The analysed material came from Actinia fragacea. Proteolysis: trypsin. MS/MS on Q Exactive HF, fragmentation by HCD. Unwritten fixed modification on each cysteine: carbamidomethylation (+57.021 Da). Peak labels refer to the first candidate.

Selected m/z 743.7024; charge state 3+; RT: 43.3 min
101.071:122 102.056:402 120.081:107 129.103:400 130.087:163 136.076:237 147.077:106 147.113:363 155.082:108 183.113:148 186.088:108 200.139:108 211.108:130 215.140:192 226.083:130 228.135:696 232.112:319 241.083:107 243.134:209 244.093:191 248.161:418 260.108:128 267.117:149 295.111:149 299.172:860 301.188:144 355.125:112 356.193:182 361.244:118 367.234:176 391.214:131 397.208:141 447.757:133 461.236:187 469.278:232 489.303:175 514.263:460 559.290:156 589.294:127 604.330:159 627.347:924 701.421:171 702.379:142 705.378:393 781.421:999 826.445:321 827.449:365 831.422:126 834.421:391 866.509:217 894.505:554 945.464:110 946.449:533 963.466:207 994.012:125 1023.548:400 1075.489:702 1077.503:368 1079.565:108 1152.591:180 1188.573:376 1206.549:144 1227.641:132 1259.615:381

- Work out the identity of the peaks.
  y1 +K 147.11; y2 +T 248.16; y3 +I 361.24; y4 +Q 489.30; y5 +D 604.33; y6 +T 705.38; y7 +E 834.42; y8 +E 963.47; y9 +N 1077.50; y10 +E 1206.55; b4 514.26; b5 +L 627.35; b7 +PG 781.42; b7²⁺ 391.21; b8 +L 894.51; b8²⁺ 447.76; b9 +E 1023.55; b10 +E 1152.59; y1-H2O 129.10; y1-NH3 130.09; a8 866.51; PG internal 155.08; IT internal 215.14; EN-H2O internal 226.08; LE internal 243.13; EN internal 244.09; PGLE internal 397.21; immonium Q 101.07; immonium E 102.06

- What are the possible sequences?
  {"IREDLPGLEENEETDQITK": 0.99}
Another precursor seems to contribute: INALEDELQNEAK (2+, m/z 743.87): b2 228.14; b3 299.17; y4 461.24; y5 589.29; y6 702.38; y7 831.42; y8 946.45; y9 1075.49; y10 1188.57; y11 1259.62